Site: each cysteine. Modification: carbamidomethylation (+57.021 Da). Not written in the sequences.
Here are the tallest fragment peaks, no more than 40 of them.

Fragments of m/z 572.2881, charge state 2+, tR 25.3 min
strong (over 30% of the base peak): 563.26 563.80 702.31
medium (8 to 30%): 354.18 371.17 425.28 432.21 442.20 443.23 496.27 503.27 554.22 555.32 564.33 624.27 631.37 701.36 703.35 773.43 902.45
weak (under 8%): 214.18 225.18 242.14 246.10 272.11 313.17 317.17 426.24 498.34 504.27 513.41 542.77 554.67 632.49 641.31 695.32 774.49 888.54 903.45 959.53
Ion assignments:
- y2 +AR, 246.10
- y3 +A, 317.17
- y4 +D, 432.21
- y5 +A, 503.27
- y6 +Q, 631.37
- y7 +A, 702.31
- y8 +A, 773.43
- y9 +E, 902.45
- b2 +QL, 242.14
- b3 +E, 371.17
- b4 +A, 442.20
- b6 +AQ, 641.31
- b2-NH3, 225.18
- b3-NH3, 354.18
- b4-NH3, 425.28
- b5-NH3, 496.27
- b6-NH3, 624.27
- b7-NH3, 695.32
- a2, 214.18
- precursor-H2O++, 563.26
- b4-NH3 iso1, 426.24
- y5 iso1, 504.27
- y6 iso1, 632.49
- y7 iso1, 703.35
- y8 iso1, 774.49
- y9 iso1, 903.45
Interpretation: QLEAAQADAAR [99%]
Mods: none
Elemental formula: C46H78N16O18
Precursor error: -5.6 ppm
Share of listed intensity explained: 68%
Backbone bonds with an ion: 8 of 10
Neutral mass: 1142.562 Da

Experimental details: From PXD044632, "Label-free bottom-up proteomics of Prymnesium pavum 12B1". Sample source (organism): Prymnesium parvum. Recorded for this sample: strain: 12B1; material: lyophilized cell pellet; extract: tryptic peptides (urea/SDS lysate). The protein sample was treated with trypsin for digestion. Setup: Orbitrap Fusion, CID. Expect fragment mass errors of up to 0.5 m/z.